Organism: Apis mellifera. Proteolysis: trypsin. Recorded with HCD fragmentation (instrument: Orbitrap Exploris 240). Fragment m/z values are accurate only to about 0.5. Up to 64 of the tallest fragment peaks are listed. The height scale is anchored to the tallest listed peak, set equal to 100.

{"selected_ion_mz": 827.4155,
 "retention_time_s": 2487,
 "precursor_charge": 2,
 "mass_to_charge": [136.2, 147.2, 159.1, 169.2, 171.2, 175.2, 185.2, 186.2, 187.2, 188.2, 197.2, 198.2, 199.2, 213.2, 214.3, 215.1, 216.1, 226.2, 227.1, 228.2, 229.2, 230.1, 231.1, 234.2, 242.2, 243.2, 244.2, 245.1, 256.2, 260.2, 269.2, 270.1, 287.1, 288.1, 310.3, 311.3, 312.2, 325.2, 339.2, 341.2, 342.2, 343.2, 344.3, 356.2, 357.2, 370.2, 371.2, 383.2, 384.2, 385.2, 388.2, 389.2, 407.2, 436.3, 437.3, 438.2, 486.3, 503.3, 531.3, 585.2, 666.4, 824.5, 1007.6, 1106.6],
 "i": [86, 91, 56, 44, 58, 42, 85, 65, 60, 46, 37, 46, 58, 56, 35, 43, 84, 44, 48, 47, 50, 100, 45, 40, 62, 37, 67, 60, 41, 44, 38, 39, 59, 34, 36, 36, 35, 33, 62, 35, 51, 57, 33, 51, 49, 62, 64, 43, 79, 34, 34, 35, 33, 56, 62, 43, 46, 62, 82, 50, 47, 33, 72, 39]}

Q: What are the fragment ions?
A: imm. Y at 136.2, y_1 at 147.2, b_2 at 216.1, y_2-H2O at 242.2, y_2 at 260.2, b_3-H2O at 269.2, b_3 at 287.1, b_4-H2O at 383.2, y_5 at 666.4, y_8 at 1007.6, y_9 at 1106.6

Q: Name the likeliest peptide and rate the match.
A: QSANFVNNIQDYIK, 0.99

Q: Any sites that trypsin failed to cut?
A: Count: 0.